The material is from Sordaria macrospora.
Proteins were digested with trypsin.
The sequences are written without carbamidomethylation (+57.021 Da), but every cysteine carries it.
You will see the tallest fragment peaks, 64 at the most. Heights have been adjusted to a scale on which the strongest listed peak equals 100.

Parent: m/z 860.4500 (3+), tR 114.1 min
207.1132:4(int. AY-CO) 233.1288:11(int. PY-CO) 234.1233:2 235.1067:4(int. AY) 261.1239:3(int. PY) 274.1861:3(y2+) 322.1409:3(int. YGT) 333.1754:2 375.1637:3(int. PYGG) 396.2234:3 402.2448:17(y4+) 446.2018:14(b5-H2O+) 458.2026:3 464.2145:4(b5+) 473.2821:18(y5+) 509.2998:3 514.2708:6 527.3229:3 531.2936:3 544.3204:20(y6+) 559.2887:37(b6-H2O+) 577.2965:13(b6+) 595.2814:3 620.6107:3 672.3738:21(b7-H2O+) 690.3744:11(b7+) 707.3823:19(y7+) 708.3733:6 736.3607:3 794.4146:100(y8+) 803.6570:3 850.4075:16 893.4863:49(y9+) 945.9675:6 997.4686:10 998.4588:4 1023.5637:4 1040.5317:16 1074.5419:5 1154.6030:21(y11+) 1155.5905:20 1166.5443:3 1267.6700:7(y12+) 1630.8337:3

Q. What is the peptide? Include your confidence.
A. AAYGTIIPYGGTFLNFVSYAAGAVR - firm

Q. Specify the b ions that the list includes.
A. b5, b6 and b7.

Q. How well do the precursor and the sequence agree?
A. That is an error of +2.4 ppm, since the calculated m/z is 860.4479.

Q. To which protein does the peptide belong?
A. Transketolase (SMACR_04018, A0A8S8ZPE7), residues 430 to 454.

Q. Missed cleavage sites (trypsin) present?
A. No.